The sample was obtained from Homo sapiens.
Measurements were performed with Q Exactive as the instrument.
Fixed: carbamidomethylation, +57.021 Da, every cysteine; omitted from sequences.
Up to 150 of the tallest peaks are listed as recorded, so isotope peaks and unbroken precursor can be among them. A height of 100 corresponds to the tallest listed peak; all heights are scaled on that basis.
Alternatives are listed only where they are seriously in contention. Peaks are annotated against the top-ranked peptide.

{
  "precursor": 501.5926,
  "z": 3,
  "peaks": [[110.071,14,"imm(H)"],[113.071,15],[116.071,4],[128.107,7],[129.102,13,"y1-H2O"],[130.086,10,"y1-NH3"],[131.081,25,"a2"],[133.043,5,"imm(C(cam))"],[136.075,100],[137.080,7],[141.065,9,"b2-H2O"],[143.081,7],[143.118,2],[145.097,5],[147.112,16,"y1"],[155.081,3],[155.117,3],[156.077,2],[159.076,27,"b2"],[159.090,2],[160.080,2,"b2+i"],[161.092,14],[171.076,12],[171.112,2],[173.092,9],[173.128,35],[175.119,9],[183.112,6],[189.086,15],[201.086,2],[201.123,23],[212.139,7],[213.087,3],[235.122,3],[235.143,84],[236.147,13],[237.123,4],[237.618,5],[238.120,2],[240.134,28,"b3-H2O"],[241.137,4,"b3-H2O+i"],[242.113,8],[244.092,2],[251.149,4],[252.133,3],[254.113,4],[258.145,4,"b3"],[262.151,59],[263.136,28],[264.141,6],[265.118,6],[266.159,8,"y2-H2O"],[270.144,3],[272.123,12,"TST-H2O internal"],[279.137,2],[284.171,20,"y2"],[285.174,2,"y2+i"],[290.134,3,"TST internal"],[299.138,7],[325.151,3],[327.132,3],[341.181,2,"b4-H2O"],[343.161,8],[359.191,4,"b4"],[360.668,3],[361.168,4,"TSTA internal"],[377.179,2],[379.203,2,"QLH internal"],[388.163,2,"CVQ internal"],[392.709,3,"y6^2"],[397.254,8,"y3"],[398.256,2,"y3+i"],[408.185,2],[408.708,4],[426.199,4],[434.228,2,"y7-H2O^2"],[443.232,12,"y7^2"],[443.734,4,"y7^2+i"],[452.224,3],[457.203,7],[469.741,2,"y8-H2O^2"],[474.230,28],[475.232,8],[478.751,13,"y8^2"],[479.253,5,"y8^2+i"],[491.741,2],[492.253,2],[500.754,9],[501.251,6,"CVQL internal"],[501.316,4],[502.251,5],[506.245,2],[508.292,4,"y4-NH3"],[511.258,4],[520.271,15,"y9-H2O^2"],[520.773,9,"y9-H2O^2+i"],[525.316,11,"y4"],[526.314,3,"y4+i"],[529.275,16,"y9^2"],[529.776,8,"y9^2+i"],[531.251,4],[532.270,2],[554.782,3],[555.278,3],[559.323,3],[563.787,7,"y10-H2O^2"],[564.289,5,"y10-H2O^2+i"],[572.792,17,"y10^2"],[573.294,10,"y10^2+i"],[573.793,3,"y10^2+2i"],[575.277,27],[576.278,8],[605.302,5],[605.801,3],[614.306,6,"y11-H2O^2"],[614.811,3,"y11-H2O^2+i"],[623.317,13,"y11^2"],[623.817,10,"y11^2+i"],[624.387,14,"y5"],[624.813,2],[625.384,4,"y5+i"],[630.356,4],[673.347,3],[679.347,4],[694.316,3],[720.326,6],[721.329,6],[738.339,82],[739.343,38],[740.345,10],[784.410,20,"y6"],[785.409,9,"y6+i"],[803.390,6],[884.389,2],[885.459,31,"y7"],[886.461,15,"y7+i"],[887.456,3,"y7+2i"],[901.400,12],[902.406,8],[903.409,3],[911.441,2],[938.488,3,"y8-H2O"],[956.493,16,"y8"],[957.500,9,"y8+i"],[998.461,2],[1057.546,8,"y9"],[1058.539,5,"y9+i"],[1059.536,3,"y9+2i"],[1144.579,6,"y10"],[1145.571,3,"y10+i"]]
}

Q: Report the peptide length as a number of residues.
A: The peptide is 14 residues long.

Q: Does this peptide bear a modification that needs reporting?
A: No modification to report.

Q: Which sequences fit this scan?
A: GTVTSTATCVQLHK
Conf.: 99%
Not ruled out: none in contention

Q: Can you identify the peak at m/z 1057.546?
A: m/z 1057.546, ion y9, the last 9 residues (TATCVQLHK), charge 1+.

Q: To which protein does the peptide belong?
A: Disco-interacting protein 2 homolog A (DIP2A, Q14689), residues 1011 to 1024.

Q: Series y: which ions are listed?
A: y1, y2, y3, y4, y5, y6, y7, y8, y9, y10 and y11.

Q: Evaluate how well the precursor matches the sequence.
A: The m/z should be 501.5926 in theory, so the error is +0.1 ppm.